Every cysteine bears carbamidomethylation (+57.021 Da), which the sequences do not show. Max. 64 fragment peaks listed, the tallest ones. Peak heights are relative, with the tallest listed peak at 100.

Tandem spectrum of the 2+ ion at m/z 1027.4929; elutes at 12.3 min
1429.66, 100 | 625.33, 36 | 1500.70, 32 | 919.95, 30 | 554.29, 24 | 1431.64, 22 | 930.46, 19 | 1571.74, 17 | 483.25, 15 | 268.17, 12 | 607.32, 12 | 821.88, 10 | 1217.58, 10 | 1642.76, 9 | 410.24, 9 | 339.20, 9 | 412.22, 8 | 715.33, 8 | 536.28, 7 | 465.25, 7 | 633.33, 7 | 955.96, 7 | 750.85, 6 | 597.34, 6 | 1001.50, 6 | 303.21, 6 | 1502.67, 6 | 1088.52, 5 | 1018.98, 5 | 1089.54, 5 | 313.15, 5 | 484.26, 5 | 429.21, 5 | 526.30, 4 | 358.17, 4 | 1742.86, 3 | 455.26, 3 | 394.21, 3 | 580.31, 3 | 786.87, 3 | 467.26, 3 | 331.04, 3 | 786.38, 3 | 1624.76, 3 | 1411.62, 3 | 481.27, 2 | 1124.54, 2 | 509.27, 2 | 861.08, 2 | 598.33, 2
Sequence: SGAPVAAAPDESAPAEGGSEKR
Est. probability: 0.99
Next best: none
Modifications: none; Matched intensity: 85%; Bonds covered: 12 of 21; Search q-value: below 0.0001; Source protein: Protein RecA (recA, Q1DCH8); Neutral mass: 2052.971 Da; Stretches of unproven order: S1-A3, P9-D10, P14-E16, G17-E20, K21-R22
Explained peaks: 268.17: internal APV, 303.21: y2, 313.15: b4, 339.20: internal APVA, 394.21: b5-H2O, 410.24: internal PVAAA, 412.22: b5, 455.26: a6, 465.25: b6-H2O, 483.25: b6, 526.30: a7, 536.28: b7-H2O, 554.29: b7, 597.34: a8, 607.32: b8-H2O, 625.33: b8, 633.33: y6, 715.33: y14 2+, 750.85: y15 2+, 786.38: y16 2+, 821.88: y17 2+, 919.95: y19 2+, 930.46: y9, 1001.50: y10, 1018.98: parent-NH3 2+, 1088.52: y11, 1124.54: b13, 1217.58: y12, 1429.66: y14, 1500.70: y15, 1571.74: y16, 1624.76: y17-H2O, 1642.76: y17

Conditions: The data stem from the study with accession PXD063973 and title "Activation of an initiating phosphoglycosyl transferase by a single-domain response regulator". Source organism: Myxococcus xanthus DK 1622. Conditions of this sample: strain: DK1622 background; material: cells. The proteins underwent trypsin digestion. Instrument used: Orbitrap Exploris 480. Fragmentation used: HCD.